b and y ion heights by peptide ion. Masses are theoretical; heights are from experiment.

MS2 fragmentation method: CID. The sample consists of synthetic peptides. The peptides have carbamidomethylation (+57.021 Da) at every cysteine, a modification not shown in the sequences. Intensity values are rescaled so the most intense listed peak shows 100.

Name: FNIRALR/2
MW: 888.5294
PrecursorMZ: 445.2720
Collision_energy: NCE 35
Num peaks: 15
175.1190 67 y1
258.1743 5 y4^2
262.1186 55 b2
288.2030 12 y2
314.7163 23 y5^2
358.2161 8 b6^2
359.2401 52 y3
371.7378 15 y6^2
375.2027 6 b3
515.3412 5 y4
531.3038 21 b4
602.3409 15 b5
628.4253 4 y5
715.4250 100 b6
742.4683 2 y6

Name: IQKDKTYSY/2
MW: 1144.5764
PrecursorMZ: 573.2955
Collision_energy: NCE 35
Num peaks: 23
182.0812 4 y1
242.1499 27 b2
243.1396 2 b4^2
269.1132 16 y2
331.1632 1 y5^2
357.7109 1 b6^2
370.2449 2 b3
388.6767 1 y6^2
432.1765 3 y3
439.2425 5 b7^2
452.7242 11 y7^2
482.7585 26 b8^2
485.2718 9 b4
516.7535 18 y8^2
533.2242 3 y4
613.3668 6 b5
661.3192 10 y5
714.4145 4 b6
776.3461 29 y6
877.4778 21 b7
904.4411 100 y7
964.5098 6 b8
1032.4996 2 y8

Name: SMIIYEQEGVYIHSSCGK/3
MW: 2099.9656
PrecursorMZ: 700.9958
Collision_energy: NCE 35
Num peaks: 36
204.1343 1 y2
219.0798 5 b2
226.1021 1 y4^2
332.1638 16 b3
338.1476 1 y6^2
364.1649 1 y3
394.6896 1 y7^2
445.2479 8 b4
451.1969 1 y4
476.2213 8 y8^2
525.7555 3 y9^2
538.2290 2 y5
554.2662 9 y10^2
608.3112 6 b5
618.7875 5 y11^2
675.2879 5 y6
682.8168 17 y12^2
737.3538 2 b6
747.3381 21 y13^2
788.3719 1 y7
828.8698 100 y14^2
865.4124 2 b7
869.4113 1 b15^2
941.9538 71 y16^2
949.4266 6 b16^2
951.4353 2 y8
977.9373 2 b17^2
994.4550 2 b8
1007.4741 1 y17^2
1050.5037 1 y9
1051.4764 1 b9
1107.5251 1 y10
1150.5449 2 b10
1236.5677 1 y11
1313.6083 1 b11
1426.6923 1 b12